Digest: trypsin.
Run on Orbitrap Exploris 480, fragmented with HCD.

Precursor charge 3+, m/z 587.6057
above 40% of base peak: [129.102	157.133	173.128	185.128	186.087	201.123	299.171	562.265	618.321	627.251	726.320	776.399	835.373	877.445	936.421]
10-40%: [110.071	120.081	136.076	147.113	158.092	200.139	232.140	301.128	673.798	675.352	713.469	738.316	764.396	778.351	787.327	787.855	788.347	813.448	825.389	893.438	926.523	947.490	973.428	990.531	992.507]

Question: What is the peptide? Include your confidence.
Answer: HYPGDGVVTGC[Carbamidomethyl]GTIDGR, probability 99%

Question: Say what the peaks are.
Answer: 232.14 -> y2; 618.32 -> y6; 778.35 -> y7; 835.37 -> y8; 936.42 -> y9; 301.13 -> b2; 627.25 -> b6; 726.32 -> b7; 825.39 -> b8; 158.09 -> y1-17; 673.80 -> y14-17^2; 110.07 -> imm. H; 136.08 -> imm. Y
Looks chimeric with: NALTTLPM[Oxidation]GGGK (2+), giving 147.11 -> y1; 186.09 -> b2; 299.17 -> b3; 562.27 -> y6; 675.35 -> y7; 776.40 -> y8; 877.45 -> y9; 990.53 -> y10